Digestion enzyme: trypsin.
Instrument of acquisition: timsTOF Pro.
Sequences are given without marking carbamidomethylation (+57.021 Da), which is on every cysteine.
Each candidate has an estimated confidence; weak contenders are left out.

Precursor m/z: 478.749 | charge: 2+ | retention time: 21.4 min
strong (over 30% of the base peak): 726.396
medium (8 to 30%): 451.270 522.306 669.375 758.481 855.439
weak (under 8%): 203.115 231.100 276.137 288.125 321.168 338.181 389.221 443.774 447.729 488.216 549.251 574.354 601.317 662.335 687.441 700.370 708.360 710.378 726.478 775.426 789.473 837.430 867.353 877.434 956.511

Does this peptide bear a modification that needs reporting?
No, there is none to report.

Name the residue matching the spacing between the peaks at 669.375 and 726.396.
The distance between the peaks is 57.021, which fits the residue mass of glycine (G), 57.021.

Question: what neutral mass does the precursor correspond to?
From (m/z − 1.00728) × 2 we get 955.483 Da.

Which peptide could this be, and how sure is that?
TEGFALYR
Confidence in the match: near certain, 99%

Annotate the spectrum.
y6 726.396, y4 522.306, y7 855.439, y5 669.375, y3 451.270, y7-H2O 837.430, y2 338.181, internal-GFA 276.137, b2 231.100, b5-H2O 488.216, internal-GFAL 389.221

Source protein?
Mitochondrial carrier protein (L917_04482, W2LM33), residues 170 to 177 (not unique: other genes encoding it, 3).

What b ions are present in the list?
b2.

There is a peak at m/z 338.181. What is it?
That's y2 at m/z 338.181, in other words the last 2 residues (YR), charge 1+.